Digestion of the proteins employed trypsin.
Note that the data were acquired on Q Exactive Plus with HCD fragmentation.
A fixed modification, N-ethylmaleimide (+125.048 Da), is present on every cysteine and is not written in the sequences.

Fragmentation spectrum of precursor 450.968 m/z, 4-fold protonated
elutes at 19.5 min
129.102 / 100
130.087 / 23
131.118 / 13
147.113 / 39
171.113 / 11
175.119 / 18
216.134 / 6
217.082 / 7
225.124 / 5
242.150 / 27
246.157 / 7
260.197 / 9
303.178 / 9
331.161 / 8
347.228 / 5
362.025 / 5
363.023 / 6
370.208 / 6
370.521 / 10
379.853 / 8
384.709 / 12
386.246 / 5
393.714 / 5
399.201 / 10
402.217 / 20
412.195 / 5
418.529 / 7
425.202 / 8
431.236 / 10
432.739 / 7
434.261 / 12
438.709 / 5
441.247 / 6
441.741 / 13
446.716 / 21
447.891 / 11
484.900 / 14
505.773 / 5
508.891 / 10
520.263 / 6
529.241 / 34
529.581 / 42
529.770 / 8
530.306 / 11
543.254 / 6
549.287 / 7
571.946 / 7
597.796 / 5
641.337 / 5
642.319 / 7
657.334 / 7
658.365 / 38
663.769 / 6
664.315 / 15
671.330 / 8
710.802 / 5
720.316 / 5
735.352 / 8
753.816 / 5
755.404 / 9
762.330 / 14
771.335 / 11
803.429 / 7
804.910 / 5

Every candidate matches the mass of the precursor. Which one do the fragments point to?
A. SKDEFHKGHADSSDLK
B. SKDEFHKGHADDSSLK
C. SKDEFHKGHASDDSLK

SKDEFHKGHADDSSLK, candidate B. Looking at matched b and y ions, we get 14 for A, 16 for B and 14 for C.

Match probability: 99%
Matched peaks:
147.113,y1
260.197,y2
347.228,y3
434.261,y4
549.287,y5
664.315,y6
735.352,y7
597.796,y11++
671.330,y12++
447.891,y12+++
529.241,y14+++
571.946,y15+++
216.134,b2
331.161,b3
379.853,b10+++
771.335,b14++
129.102,y1-H2O
130.087,y1-NH3
520.263,y10-H2O++
762.330,b14-H2O++
446.716,precursor-NH3++++